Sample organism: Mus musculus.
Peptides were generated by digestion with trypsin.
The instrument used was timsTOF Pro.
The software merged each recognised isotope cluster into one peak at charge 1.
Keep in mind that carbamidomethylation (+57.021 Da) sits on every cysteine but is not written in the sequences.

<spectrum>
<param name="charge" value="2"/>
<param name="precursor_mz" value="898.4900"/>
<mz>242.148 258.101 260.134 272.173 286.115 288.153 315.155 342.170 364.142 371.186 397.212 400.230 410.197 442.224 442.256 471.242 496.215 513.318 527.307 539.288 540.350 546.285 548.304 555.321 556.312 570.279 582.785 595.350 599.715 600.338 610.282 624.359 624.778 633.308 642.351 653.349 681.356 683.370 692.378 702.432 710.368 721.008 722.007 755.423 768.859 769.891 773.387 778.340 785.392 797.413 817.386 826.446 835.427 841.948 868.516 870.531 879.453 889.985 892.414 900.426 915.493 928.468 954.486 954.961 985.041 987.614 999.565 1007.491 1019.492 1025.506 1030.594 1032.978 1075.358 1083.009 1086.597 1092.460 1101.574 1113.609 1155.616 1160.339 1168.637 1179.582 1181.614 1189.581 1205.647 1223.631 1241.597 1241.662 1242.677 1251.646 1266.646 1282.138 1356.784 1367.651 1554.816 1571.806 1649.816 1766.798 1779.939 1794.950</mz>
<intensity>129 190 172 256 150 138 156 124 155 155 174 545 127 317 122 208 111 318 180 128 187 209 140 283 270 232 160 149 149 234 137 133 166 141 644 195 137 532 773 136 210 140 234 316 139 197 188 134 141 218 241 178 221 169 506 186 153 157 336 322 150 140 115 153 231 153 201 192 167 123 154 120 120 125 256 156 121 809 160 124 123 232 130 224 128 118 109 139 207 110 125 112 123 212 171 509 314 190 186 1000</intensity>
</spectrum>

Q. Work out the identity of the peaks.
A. 272.17 (y2 +PR); 400.23 (y3 +Q); 513.32 (y4 +L); 642.35 (y5 +E); 868.52 (y7 +LL); 999.57 (y8 +M); 1113.61 (y9 +N); 1241.66 (y10 +Q); 1554.82 (y13 +EAL); 841.95 (y14++ +Q); 242.15 (b2 +LQ); 371.19 (b3 +E); 442.22 (b4 +A); 555.32 (b5 +L); 683.37 (b6 +Q); 797.41 (b7 +N); 928.47 (b8 +M); 624.36 (y5-H2O); 548.30 (y9-H2O++); 1266.65 (b11-NH3); 889.99 (precursor-NH3++)

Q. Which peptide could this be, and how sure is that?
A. LQEALQNMLLELQPR (0.99)

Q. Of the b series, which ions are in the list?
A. b2, b3, b4, b5, b6, b7 and b8.

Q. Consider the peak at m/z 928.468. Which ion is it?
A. The ion b8 gives the peak at m/z 928.468; it corresponds to the first 8 residues (LQEALQNM), charge 1+.

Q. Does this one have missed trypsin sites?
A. The peptide contains none.